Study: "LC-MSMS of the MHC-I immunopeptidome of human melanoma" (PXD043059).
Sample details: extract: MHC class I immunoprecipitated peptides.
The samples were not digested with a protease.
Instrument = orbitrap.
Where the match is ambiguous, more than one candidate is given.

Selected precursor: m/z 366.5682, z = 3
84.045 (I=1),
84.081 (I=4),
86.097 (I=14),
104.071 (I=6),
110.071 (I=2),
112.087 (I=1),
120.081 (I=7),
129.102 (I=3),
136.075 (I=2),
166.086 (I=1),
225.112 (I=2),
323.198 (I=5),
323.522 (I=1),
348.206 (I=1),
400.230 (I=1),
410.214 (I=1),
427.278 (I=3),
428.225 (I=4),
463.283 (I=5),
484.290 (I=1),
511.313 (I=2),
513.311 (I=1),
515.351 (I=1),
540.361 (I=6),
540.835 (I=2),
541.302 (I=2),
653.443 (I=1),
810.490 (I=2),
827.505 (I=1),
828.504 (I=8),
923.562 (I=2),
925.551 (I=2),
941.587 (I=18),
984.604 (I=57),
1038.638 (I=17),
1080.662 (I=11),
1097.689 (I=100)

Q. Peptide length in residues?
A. Number of residues: 9.

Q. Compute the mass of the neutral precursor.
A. With 1.00728 as the proton mass, (m/z − 1.00728) × 3 = 1096.683 Da.

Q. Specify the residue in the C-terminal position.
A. The residue is leucine or isoleucine (L/I).

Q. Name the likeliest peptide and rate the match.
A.
* RPSSLLRRL | almost certain, 99%

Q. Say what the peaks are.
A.
1097.69	parent
941.59	y8
86.10	immonium L/I
540.36	y4-NH3
428.23	b4
427.28	y3-NH3
541.30	b5
810.49	b7
923.56	y8-H2O
112.09	immonium R-NH3
827.51	y7-NH3
410.21	b4-H2O
653.44	y5-NH3
513.31	a5
400.23	a4

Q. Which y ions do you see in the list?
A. y8.

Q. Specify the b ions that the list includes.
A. b4, b5 and b7.